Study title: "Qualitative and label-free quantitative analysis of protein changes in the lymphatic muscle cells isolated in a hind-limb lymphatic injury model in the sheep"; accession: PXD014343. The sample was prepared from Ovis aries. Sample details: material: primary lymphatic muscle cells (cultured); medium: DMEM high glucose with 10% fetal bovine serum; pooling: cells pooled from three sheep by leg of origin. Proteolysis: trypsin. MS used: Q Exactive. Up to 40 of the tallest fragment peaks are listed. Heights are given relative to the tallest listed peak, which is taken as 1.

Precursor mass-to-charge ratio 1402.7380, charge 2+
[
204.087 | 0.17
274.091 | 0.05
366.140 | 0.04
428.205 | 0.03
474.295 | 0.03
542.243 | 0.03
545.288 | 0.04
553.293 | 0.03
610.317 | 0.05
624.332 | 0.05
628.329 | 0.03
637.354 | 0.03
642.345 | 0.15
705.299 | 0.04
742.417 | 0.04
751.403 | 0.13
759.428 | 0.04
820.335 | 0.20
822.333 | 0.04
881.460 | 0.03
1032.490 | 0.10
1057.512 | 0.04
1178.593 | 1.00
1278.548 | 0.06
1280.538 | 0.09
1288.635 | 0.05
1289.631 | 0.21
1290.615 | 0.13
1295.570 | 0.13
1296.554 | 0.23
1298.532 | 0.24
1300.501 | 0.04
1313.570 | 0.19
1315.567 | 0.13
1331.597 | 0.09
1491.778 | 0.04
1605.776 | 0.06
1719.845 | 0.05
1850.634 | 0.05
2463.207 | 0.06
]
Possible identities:
  TISSSLAVVDLIDAIQPGC[+57.0215]INYDLVK | 0.60
Precursor neutral mass: 2803.461 Da
Peaks accounted for:
474.295	y4
542.243	int. PGC[+57.0215]IN
637.354	y5
642.345	b7-H2O
751.403	y6
759.428	b8
1178.593	y10
1288.635	y11-H2O
1289.631	y11-NH3